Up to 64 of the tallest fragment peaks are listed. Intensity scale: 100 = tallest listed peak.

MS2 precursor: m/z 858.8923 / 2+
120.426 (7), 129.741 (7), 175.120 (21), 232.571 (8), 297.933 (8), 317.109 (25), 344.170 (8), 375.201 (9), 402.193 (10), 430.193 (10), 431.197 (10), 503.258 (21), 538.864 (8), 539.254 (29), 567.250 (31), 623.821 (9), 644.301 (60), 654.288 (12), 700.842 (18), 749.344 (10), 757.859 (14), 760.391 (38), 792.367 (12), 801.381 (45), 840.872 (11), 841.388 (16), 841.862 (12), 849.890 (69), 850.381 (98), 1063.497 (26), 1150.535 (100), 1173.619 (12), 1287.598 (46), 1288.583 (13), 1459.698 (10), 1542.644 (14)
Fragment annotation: 1150.535 (y10), 850.381 (p-NH3++), 849.890 (p-H2O++), 644.301 (y11++), 1287.598 (y11), 801.381 (y14++), 760.391 (y6), 567.250 (b5), 539.254 (a5), 1063.497 (y9), 317.109 (b3), 503.258 (y4), 175.120 (y1), 700.842 (y12++), 757.859 (y13++), 1542.644 (b14), 654.288 (b6), 792.367 (y14-H2O++), 749.344 (y13-NH3++), 430.193 (b4), 375.201 (y3)
Candidate sequences:
  DSNLHSSTDKEQAER - 0.99
PTMs: none; Theoretical neutral mass: 1715.7711 Da; Bonds covered: 10 of 14; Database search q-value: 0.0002; Protein's organism: Homo sapiens; Observed mass: 1715.770 Da

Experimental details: Species in the dataset: Homo sapiens and Mus musculus. Proteins were subjected to digestion with trypsin. The data come from Q Exactive.